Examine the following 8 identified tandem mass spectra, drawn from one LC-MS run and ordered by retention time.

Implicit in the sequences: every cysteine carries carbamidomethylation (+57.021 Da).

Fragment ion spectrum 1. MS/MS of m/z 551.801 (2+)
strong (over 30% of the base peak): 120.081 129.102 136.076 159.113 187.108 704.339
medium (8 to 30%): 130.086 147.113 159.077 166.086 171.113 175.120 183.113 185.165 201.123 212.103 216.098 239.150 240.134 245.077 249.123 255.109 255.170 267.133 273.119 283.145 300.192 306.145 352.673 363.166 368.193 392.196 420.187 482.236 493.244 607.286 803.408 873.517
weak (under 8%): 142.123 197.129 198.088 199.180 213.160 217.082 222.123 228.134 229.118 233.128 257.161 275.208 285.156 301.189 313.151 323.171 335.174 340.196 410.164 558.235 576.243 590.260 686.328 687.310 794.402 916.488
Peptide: SVIVPNTGGMK
Assignment confidence: almost certain
Ion assignments: y7 = 704.339, a2 = 159.113, b2 = 187.108, y1-H2O = 129.102, b3 = 300.192, y5 = 493.244, y1 = 147.113, int VI-CO = 185.165, y1-NH3 = 130.086, int NTG-H2O = 255.109, y8 = 803.408, y4 = 392.196, y6 = 607.286, y7 2+ = 352.673, int NT = 216.098, int NTG = 273.119, int PN = 212.103, int TG = 159.077, int VI = 213.160, y9 = 916.488, y3 = 335.174, int PNT = 313.151, y7-H2O = 686.328, int PNTGGM = 558.235, int NT-H2O = 198.088, y7-NH3 = 687.310, y6-NH3 = 590.260, int VP = 197.129

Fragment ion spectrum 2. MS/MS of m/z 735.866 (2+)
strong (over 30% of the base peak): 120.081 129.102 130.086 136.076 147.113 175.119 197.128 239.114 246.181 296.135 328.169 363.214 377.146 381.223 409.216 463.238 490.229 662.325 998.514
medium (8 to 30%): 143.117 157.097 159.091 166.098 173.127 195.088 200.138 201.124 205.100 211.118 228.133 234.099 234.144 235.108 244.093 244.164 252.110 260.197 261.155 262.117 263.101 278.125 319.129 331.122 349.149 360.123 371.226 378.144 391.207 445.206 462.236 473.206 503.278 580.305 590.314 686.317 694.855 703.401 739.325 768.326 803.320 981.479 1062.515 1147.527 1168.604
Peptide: HTGIPM[+15.9949]DISNELK
Assignment confidence: almost certain
Ion assignments: y1-H2O = 129.102, b2 = 239.114, y9-CH4SO = 998.514, y1 = 147.113, b4 = 409.216, a4 = 381.223, y1-NH3 = 130.086, b3 = 296.135, b4-H2O = 391.207, y2 = 260.197, y5 = 590.314, y9 = 1062.515, int PM[+15.9949]D = 360.123, y6 = 703.401, b3-H2O = 278.125, int IPM[+15.9949]D = 473.206, int SNE = 331.122, y3-H2O = 371.226, a2 = 211.118, y4 = 503.278

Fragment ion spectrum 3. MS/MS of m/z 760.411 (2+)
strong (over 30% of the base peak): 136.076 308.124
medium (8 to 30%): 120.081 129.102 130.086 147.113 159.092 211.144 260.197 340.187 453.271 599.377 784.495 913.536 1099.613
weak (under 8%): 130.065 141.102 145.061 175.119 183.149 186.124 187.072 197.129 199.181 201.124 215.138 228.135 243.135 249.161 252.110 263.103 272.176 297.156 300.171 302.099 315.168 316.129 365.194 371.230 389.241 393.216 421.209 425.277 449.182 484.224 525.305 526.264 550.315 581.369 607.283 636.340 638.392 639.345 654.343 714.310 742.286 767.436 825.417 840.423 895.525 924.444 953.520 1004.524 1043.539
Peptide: SGYLWEGKPLEIK
Assignment confidence: almost certain
Ion assignments: immonium Y = 136.076, b3 = 308.124, y5 = 599.377, y1-H2O = 129.102, int PLE = 340.187, y1 = 147.113, immonium W = 159.092, y1-NH3 = 130.086, y7 = 784.495, y9 = 1099.613, y2 = 260.197, y8 = 913.536, int PL = 211.144, int PLEI = 453.271, int PL-CO = 183.149, int GK = 186.124, y3-H2O = 371.230, b4 = 421.209, int LW-CO = 272.176, int LW = 300.171, b5 = 607.283, y8-H2O = 895.525, int EGK-H2O = 297.156, int WE = 316.129, int LE-CO = 215.138, a4 = 393.216, y5-H2O = 581.369, int EGK = 315.168, int LE = 243.135, y9 2+ = 550.315, int EG = 187.072, y3 = 389.241, b2 = 145.061

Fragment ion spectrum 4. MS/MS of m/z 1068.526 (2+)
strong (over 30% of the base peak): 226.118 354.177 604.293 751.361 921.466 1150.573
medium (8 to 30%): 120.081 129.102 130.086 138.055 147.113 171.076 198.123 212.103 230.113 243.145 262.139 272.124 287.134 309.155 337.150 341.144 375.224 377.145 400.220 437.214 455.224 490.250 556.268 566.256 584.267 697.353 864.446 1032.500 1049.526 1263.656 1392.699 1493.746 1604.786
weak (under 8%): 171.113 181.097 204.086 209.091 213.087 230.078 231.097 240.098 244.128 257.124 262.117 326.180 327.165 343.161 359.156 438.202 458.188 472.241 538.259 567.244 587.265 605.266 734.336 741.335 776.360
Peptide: TSTPQQTEITQGIFNDLDK
Assignment confidence: almost certain
Ion assignments: int PQ = 226.118, int PQQ = 354.177, y6 = 751.361, y8 = 921.466, y10 = 1150.573, y5 = 604.293, y2 = 262.139, int FND = 377.145, int PQQTE = 584.267, int TPQQ = 455.224, int PQ-CO = 198.123, y4 = 490.250, y3 = 375.224, y1 = 147.113, int TPQ-H2O = 309.155, y13 = 1493.746, y11 = 1263.656, y1-H2O = 129.102, y9-NH3 = 1032.500, immonium F = 120.081, int QT = 230.113, b2-H2O = 171.076, y12 = 1392.699, y1-NH3 = 130.086, b3-H2O = 272.124, int PQQTEI = 697.353, y14-NH3 = 1604.786, int ITQG = 400.220, y9 = 1049.526, y7 = 864.446, int QTE-H2O = 341.144, int TQG = 287.134, int QT-H2O = 212.103, int QQ = 257.124, y4-H2O = 472.241, y2-H2O = 244.128, int GI = 171.113, y5-NH3 = 587.265, int NDL = 343.161, int NDLD = 458.188, int TPQ = 327.165, int ND = 230.078, int FN = 262.117, y6-NH3 = 734.336, int TE-H2O = 213.087, int QTE = 359.156, int TE = 231.097

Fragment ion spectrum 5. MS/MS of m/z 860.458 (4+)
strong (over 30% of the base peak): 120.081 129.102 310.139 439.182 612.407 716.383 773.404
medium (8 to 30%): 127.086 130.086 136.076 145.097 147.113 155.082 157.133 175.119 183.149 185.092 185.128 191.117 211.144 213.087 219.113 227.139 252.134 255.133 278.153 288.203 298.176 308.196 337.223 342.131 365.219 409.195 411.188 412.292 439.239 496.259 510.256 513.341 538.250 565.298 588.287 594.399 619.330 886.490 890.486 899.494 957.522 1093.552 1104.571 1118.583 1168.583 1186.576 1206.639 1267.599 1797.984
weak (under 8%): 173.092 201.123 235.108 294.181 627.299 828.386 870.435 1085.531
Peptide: KALVTVPLKELCESQTPPDEVFAIGPPIMMK
Assignment confidence: highly likely
Ion assignments: immonium F = 120.081, int PPDE = 439.182, y7 = 773.404, y6 = 716.383, b6 = 612.407, y1-H2O = 129.102, int PPD = 310.139, int PPDEV = 538.250, y8 = 886.490, y3 = 409.195, int TPPD = 411.188, b16 2+ = 899.494, y1 = 147.113, y9 = 957.522, int PDE = 342.131, int TVP = 298.176, b4 = 412.292, y5 = 619.330, b6-H2O = 594.399, int PPI = 308.196, b16-H2O 2+ = 890.486, int GPP = 252.134, int GP = 155.082, int PPIM = 439.239, int PL-CO = 183.149, int PD = 213.087, int IGPP = 365.219, b16 = 1797.984, int PD-CO = 185.092, int FA = 219.113, int PL = 211.144, b20 2+ = 1118.583, y1-NH3 = 130.086, y2 = 278.153, int AL-CO = 157.133, int GP-CO = 127.086, b5 = 513.341, int AL = 185.128, int FA-CO = 191.117, int VT = 201.123

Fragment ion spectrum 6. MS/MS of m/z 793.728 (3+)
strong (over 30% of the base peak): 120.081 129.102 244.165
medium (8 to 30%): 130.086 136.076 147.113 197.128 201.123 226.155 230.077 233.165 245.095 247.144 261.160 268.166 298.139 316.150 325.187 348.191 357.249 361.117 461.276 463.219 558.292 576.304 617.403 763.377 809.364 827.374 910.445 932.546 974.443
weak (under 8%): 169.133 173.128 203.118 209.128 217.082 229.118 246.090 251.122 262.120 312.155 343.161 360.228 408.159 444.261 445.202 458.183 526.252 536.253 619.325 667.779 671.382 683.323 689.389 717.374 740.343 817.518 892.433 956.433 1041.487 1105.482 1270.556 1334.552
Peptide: KPM[+15.9949]YFGSFMNDLDTVFIIPK
Assignment confidence: almost certain
Ion assignments: y2 = 244.165, immonium F = 120.081, y1-H2O = 129.102, b2 = 226.155, b8 = 974.443, int DTVF = 463.219, y1 = 147.113, y3 = 357.249, int TV = 201.123, b8-CH4SO = 910.445, int DTV-H2O = 298.139, int DTV = 316.150, int TVF = 348.191, b7 = 827.374, int ND = 230.077, int FI = 261.160, b7-CH4SO = 763.377, immonium Y = 136.076, int MND = 361.117, b7-H2O = 809.364, int FI-CO = 233.165, y1-NH3 = 130.086, y5 = 617.403, int TVFI = 461.276, int PM[+15.9949] = 245.095, int VF = 247.144, y8 = 932.546, int MN = 246.090, int DL = 229.118, b9-CH4SO = 1041.487, int VFI = 360.228, int NDL = 343.161, int DT = 217.082, b9 = 1105.482, int TV-CO = 173.128, int PM[+15.9949]Y = 408.159, y7 = 817.518, b11 = 1334.552, b6 = 740.343, b8-H2O = 956.433, b4 = 536.253, b11-CH4SO = 1270.556, b5-CH4SO = 619.325, b5 = 683.323, b11 2+ = 667.779, b2-NH3 = 209.128

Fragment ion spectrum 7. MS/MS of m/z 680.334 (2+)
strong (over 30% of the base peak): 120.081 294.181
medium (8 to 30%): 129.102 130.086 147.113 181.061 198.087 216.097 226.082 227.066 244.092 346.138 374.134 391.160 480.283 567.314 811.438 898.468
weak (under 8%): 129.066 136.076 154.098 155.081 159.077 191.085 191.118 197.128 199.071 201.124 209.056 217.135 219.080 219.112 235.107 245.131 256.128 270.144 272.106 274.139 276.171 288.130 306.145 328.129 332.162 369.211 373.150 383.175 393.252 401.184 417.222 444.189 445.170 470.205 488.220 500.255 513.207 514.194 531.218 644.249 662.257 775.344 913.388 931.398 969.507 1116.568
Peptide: QDFASMLSSVFK
Assignment confidence: almost certain
Ion assignments: immonium F = 120.081, y2 = 294.181, b2 = 244.092, b3-NH3 = 374.134, y1-H2O = 129.102, b2-H2O = 226.082, y1 = 147.113, y5 = 567.314, y8 = 898.468, b2-NH3 = 227.066, y1-NH3 = 130.086, y4 = 480.283, a2 = 216.097, b3 = 391.160, y7 = 811.438, b3-H2O = 373.150, y9 = 969.507, int SM = 219.080, y3 = 393.252, b6-H2O = 662.257, int SSV-H2O = 256.128, int SML = 332.162, b4-NH3 = 445.170, b4-H2O = 444.189, b7-H2O = 775.344, y2-H2O = 276.171, int SSV = 274.139, int ML = 245.131, y10 = 1116.568, int LS = 201.124, int FAS = 306.145, int FA = 219.112, b5-H2O = 531.218, int ML-CO = 217.135, int SM-CO = 191.085, int FA-CO = 191.118, int AS = 159.077

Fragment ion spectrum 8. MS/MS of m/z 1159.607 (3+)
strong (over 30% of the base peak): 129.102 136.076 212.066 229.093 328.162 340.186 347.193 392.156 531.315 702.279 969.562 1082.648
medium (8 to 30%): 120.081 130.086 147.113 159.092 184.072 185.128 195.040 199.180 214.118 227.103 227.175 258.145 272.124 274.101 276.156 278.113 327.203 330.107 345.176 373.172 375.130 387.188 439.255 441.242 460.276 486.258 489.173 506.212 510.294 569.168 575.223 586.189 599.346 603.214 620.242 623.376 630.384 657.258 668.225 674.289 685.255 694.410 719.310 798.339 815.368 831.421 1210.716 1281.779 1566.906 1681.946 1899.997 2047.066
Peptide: NNYNNVLIITDGVFSMDGDIAKLPEIVALAEK
Assignment confidence: almost certain
Ion assignments: b2 = 229.093, y9 = 969.562, b3 = 392.156, y3 = 347.193, y5 = 531.315, y1-H2O = 129.102, immonium Y = 136.076, b6-NH3 = 702.279, b2-NH3 = 212.066, y10 = 1082.648, int LPE = 340.186, int NNV = 328.162, y4 = 460.276, b3-NH3 = 375.130, b5-NH3 = 603.214, immonium F = 120.081, int NY = 278.113, y1 = 147.113, int LI = 227.175, int PE = 227.103, b6 = 719.310, int TDGV = 373.172, y12 = 1281.779, int PEIVAL = 623.376, y15 = 1566.906, y2-H2O = 258.145, int PEIVA = 510.294, int PEIV = 439.255, y6 = 630.384, y2 = 276.156, b5 = 620.242, b7-NH3 = 815.368, int NNVL = 441.242, int LI-CO = 199.180, int DGV = 272.124, int NV = 214.118, int IA = 185.128, b4-NH3 = 489.173, y19 = 2047.066, y16 = 1681.946, y1-NH3 = 130.086, int TDG = 274.101, int NVL = 327.203, y18 = 1899.997, int ITDG = 387.188

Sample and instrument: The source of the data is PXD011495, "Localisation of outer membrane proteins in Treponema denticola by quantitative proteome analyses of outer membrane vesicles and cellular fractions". This one is from Treponema denticola ATCC 35405. The sample: strain: ATCC 35405. The protease used was trypsin. Spectrometer: Q Exactive.